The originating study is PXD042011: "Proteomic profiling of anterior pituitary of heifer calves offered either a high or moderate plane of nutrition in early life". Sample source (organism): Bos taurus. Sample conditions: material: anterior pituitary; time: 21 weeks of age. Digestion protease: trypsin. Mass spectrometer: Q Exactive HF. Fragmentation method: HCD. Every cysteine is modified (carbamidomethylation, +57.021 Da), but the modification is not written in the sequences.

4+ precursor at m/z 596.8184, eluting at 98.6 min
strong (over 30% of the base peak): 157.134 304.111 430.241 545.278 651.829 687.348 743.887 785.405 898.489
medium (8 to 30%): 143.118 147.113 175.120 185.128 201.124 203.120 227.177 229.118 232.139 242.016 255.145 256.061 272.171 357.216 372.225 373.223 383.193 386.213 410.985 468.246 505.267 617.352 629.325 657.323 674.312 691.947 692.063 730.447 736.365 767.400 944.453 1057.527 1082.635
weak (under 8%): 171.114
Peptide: LKDLEEGILALMREVEDGTPR (99%)
PTMs: none; Precursor error: +1.2 ppm; Bonds covered: 10 of 20; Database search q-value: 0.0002
Explained peaks: 175.120: y1 | 272.171: y2 | 373.223: y3 | 430.241: y4 | 674.312: y6 | 651.829: y11^2 | 687.348: y12^2 | 743.887: y13^2 | 357.216: b3 | 785.405: b7 | 898.489: b8 | 255.145: y2-NH3 | 767.400: b7-H2O | 143.118: internal GI-CO | 157.134: internal LA-CO | 171.114: internal GI | 185.128: internal LA | 201.124: internal DL-CO | 227.177: internal IL | 229.118: internal DL